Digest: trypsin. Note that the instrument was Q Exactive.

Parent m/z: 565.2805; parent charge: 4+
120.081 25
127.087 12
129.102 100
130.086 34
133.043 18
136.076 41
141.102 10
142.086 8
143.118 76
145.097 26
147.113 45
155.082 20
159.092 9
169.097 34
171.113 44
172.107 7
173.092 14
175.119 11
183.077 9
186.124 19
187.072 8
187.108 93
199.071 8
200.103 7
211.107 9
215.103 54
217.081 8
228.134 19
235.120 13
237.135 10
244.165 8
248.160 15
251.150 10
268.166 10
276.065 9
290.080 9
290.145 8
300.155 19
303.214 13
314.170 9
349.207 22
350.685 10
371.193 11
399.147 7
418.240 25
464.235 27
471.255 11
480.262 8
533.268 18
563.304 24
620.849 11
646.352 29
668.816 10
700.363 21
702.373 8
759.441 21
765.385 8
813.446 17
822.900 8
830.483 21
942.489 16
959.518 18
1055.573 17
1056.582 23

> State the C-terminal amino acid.
K, that is, lysine.

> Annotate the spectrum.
{"147.113": "y1 +K", "248.160": "y2 +T", "349.207": "y3 +T", "464.235": "y4 +D", "563.304": "y5 +V", "700.363": "y6 +H", "350.685": "y6++", "813.446": "y7 +L", "942.489": "y8 +E", "1055.573": "y9 +L", "620.849": "y11++ +GK", "765.385": "y13++ +C[Carbamidomethyl]E", "822.900": "y14++ +D", "215.103": "b2 +VD", "314.170": "b3 +V", "129.102": "y1-H2O", "130.086": "y1-NH3", "187.108": "a2", "133.043": "C(cam) immonium"}

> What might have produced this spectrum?
1. VDVQATDC[Carbamidomethyl]EGKLELHVDTTK | 0.99

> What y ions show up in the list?
y1, y2, y3, y4, y5, y6, y7, y8, y9, y11, y13 and y14.

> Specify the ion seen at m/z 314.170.
m/z 314.170 represents b3, namely the first 3 residues (VDV), charge 1+.

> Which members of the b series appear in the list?
b2 and b3.

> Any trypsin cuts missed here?
The missed-cleavage count is 1, with no cut after K11.